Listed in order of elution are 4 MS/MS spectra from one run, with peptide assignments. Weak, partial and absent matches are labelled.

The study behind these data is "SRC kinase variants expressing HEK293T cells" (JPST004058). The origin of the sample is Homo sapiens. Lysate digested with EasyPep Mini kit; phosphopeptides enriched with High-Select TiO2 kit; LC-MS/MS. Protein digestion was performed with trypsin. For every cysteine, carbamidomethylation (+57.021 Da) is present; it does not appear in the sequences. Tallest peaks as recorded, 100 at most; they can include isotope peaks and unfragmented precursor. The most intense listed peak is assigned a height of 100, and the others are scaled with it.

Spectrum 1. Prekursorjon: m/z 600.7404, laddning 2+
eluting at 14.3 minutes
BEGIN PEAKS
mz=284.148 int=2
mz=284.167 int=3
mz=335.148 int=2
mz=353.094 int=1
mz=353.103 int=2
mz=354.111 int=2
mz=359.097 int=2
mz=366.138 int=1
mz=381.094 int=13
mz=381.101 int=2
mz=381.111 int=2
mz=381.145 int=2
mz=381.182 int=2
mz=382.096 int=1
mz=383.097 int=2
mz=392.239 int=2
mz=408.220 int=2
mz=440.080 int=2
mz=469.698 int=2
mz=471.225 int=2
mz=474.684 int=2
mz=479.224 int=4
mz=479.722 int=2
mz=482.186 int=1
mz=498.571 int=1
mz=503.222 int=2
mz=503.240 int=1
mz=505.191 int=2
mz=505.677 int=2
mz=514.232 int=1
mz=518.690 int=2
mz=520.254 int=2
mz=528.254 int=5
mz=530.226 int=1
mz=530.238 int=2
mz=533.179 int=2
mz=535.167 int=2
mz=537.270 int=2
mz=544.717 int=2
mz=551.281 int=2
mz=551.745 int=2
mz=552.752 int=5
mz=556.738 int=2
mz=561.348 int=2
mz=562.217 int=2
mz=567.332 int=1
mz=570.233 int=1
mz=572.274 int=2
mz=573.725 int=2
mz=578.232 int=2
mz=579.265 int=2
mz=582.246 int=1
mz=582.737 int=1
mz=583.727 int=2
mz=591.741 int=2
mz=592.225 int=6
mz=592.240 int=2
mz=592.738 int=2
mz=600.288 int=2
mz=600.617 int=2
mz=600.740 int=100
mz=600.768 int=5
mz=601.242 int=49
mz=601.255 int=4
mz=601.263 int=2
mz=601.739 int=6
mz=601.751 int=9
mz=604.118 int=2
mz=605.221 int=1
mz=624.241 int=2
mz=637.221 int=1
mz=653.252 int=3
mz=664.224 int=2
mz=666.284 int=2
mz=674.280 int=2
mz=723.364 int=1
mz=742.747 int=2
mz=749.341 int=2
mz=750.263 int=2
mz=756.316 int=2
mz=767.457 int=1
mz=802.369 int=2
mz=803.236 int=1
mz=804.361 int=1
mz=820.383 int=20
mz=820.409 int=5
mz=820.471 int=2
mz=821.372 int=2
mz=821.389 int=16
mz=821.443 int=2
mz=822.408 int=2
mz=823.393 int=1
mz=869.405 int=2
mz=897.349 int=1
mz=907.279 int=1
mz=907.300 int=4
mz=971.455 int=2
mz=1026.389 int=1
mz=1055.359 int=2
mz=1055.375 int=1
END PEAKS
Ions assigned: y3 +NFK = 408.220, y4 +E = 537.270, y7 +PGE = 820.383, y8++ +H = 479.224, b2 +Y(+79.97)H = 381.094, b4 +PG = 535.167, b5 +E = 664.224, b7 +EN = 907.300, y7-H2O = 802.369, b8-H2O++ = 518.690, a2 = 353.103, precursor-H3PO4++ = 551.745, precursor-H2O++ = 591.741, precursor-NH3++ = 592.225, precursor++ = 600.740, int PGEENF = 674.280, y8++ M+1 = 479.722, precursor-H2O++ M+1 = 592.240, precursor-H2O++ M+2 = 592.738, precursor++ M+1 = 601.242, precursor++ M+2 = 601.739
Suggested sequence: Y(+79.97)HPGEENFK (confidence 0.99)

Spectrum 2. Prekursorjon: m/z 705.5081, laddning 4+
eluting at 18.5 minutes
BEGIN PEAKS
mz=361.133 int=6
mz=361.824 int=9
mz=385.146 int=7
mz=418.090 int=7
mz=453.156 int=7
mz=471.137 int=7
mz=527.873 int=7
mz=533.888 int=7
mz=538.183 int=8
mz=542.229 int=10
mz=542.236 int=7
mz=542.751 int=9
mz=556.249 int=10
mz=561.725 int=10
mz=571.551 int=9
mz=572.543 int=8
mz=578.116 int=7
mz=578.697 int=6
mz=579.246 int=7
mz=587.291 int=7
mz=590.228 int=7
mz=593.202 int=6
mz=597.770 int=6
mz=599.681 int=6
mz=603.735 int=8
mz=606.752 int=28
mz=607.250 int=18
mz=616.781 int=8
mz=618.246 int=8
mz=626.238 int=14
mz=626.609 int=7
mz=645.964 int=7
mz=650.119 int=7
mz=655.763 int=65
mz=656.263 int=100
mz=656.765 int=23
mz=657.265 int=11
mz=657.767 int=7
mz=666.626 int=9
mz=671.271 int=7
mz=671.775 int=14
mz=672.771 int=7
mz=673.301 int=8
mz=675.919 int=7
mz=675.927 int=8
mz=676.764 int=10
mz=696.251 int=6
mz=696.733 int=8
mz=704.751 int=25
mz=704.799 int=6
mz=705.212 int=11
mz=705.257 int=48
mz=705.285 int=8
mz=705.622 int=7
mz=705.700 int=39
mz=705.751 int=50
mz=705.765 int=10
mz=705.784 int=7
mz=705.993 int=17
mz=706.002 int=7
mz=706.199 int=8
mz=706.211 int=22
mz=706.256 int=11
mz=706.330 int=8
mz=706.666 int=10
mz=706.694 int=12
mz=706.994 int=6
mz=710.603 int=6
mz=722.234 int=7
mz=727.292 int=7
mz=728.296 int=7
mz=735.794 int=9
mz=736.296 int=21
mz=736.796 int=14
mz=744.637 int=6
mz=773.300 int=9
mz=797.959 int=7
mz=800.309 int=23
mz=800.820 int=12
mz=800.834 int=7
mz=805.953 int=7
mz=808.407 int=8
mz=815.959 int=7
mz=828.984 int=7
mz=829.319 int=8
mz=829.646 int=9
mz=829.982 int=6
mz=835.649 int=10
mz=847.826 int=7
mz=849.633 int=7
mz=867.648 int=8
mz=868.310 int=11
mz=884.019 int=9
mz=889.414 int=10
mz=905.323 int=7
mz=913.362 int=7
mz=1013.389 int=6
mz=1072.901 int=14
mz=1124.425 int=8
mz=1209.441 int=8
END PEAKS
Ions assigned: y9++ = 542.229, y9+++ = 361.824, y10++ +E = 606.752, y11++ +E = 671.271, y12++ +E = 735.794, y13++ +E = 800.309, y13+++ = 533.888, y22+++ = 867.648, b6 = 579.246, y12-NH3++ = 727.292, y15-H2O++ = 913.362, y10++ M+1 = 607.250
Suggested sequence: AFGESSTES(+79.97)DEEEEEGCGHTHCVR (confidence 0.30) or AFGES(+79.97)STESDEEEEEGCGHTHCVR (confidence 0.25) or AFGESS(+79.97)TESDEEEEEGCGHTHCVR (confidence 0.20) or AFGESST(+79.97)ESDEEEEEGCGHTHCVR (confidence 0.15)
The site of the modification is ambiguous.

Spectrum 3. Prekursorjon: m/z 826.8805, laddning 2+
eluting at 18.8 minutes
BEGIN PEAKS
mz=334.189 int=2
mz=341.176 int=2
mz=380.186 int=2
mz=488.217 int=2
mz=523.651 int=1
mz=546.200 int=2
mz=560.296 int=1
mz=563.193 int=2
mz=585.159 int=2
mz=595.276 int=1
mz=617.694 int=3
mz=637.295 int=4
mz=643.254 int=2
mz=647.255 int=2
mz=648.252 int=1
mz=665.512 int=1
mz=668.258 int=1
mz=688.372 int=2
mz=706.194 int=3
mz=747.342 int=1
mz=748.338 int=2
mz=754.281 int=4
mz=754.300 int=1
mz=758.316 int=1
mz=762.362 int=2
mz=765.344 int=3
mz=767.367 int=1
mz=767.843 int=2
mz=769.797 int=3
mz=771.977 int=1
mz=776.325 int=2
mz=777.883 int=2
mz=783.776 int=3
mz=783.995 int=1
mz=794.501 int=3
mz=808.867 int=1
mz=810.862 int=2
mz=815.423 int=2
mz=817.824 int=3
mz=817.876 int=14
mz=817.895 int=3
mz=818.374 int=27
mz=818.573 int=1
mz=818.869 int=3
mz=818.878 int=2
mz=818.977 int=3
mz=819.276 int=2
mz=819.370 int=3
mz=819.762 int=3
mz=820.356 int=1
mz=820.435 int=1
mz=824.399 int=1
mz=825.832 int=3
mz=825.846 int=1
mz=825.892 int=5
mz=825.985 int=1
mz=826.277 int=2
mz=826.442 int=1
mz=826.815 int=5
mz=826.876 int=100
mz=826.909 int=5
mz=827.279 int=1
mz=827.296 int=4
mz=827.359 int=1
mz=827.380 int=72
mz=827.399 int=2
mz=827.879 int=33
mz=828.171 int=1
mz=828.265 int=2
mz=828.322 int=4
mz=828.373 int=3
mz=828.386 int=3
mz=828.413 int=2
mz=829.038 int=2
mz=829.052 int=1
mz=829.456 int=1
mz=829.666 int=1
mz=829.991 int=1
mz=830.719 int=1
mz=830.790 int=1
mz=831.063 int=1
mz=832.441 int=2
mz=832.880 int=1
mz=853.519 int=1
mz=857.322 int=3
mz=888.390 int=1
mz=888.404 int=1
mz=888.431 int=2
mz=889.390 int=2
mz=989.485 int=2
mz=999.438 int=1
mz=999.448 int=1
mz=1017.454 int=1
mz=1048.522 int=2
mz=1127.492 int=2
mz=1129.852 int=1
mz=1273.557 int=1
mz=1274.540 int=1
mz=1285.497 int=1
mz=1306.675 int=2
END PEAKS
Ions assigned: y3 +Y(+79.97)QR = 546.200, y4 +T = 647.255, y6 +IQ = 888.404, y9 +EQQ = 1273.557, y11++ +HI = 762.362, b3 +EHI = 380.186, b5 +EQ = 637.295, b6 +Q = 765.344, y7-NH3 = 999.438, y8-NH3 = 1127.492, b6-H2O = 747.342, b6-NH3 = 748.338, b8-NH3 = 989.485, precursor-H3PO4++ = 777.883, precursor-H2O++ = 817.876, precursor-NH3++ = 818.374, precursor++ = 826.876, y4 M+1 = 648.252, precursor-NH3++ M+1 = 818.869, precursor-NH3++ M+1 = 818.878
Suggested sequence: EHIEQQIQTY(+79.97)QR (confidence 0.95)

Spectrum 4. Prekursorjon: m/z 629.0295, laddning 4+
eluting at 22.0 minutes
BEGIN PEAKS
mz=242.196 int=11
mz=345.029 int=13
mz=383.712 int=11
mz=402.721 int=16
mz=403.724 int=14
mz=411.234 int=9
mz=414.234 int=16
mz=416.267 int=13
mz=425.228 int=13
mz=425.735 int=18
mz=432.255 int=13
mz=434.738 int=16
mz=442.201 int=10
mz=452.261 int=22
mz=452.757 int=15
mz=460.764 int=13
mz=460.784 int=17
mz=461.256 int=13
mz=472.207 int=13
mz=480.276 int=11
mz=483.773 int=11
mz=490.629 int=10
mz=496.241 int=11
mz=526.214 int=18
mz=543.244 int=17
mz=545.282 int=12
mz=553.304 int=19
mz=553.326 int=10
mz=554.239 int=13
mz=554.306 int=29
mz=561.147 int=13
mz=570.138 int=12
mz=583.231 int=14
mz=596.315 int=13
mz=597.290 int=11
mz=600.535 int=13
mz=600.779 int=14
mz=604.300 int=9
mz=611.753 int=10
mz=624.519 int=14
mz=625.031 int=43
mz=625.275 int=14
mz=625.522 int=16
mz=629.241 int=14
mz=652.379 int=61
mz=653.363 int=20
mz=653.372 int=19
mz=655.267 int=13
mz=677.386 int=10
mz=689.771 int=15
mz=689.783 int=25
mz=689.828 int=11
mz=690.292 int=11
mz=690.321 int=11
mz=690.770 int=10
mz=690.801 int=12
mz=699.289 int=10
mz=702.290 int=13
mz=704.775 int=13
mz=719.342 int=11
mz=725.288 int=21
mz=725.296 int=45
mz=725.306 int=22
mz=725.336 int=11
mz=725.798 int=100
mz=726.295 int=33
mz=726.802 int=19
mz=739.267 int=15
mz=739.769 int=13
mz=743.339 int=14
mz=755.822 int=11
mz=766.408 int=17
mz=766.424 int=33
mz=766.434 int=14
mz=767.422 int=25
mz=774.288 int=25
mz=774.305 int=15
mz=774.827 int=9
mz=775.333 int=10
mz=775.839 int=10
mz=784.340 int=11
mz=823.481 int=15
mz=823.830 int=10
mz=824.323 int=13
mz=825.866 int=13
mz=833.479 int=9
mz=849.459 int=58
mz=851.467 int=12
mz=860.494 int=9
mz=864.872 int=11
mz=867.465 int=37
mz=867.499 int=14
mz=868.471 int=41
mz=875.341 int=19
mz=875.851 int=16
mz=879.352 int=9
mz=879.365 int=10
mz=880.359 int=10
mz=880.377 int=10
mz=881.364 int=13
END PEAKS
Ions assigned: y3 +REK = 432.255, y5 +GD = 604.300, y7 +CD = 879.365, y9++ +EV = 554.239, y10++ +D = 611.753, y11++ +S = 655.267, y13++ +AS(+79.97) = 774.288, y14++ +V = 823.830, y15+++ +T = 583.231, b5 = 553.304, b6 +V = 652.379, b7 +N = 766.424, b7++ = 383.712, b8 +T = 867.465, b9++ +V = 483.773, y6-NH3 = 702.290, y12-H3PO4++ = 689.783, y13-H3PO4++ = 725.296, y14-H3PO4++ = 774.827, b8-H2O = 849.459, b8-H2O++ = 425.228, b14-H3PO4++ = 719.342, precursor-H2O++++ = 624.519, int VNTV = 414.234, b7 M+1 = 767.422, y14-H3PO4++ M+1 = 775.333, y14-H3PO4++ M+2 = 775.839, b8 M+1 = 868.471
Suggested sequence: AVRPEVNTVAS(+79.97)SDEVCDGDREK (confidence 0.85) or AVRPEVNTVASS(+79.97)DEVCDGDREK (confidence 0.15)
The site of the modification is ambiguous.